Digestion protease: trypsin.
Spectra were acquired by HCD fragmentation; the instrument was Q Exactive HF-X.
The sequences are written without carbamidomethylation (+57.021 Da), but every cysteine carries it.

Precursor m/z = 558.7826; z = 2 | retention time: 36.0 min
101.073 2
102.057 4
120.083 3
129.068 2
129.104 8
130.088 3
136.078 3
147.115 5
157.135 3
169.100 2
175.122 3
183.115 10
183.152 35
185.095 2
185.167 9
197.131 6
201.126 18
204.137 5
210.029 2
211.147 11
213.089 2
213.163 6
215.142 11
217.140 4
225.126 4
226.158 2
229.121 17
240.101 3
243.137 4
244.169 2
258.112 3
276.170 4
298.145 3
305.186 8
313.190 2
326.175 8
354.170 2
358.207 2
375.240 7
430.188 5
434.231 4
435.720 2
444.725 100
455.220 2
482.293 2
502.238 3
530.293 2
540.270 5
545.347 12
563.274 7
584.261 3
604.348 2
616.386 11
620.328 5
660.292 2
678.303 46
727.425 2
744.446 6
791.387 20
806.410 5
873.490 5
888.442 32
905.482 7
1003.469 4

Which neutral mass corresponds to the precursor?
Result 1115.551 Da; calc: (m/z − 1.00728) × 2.

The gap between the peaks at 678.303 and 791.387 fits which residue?
Delta = 113.084; match: leucine or isoleucine (L/I) (residue mass 113.084).

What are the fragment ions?
147.12 is y1, 204.14 is y2, 305.19 is y3, 434.23 is y4, 563.27 is y5, 678.30 is y6, 791.39 is y7, 888.44 is y8, 444.73 is y8++, 1003.47 is y9, 502.24 is y9++, 229.12 is b2, 326.18 is b3, 129.10 is y1-H2O, 130.09 is y1-NH3, 660.29 is y6-H2O, 435.72 is y8-H2O++, 201.13 is a2, 183.15 is PI-CO internal, 185.10 is DP-CO internal, 211.15 is PI internal, 213.09 is DP internal, 455.22 is PIDE internal, 584.26 is PIDEE internal, 102.06 is immonium E

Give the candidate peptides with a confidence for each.
LDPIDEETGK
Confidence: firm, 99%
Alternatives: none found
Probable co-eluting peptide: ELEQAGIVTR, 2+, precursor 558.31. Ions: 175.12 is y1, 243.14 is b2, 276.17 is y2, 375.24 is y3, 545.35 is y5, 616.39 is y6, 744.45 is y7, 873.49 is y8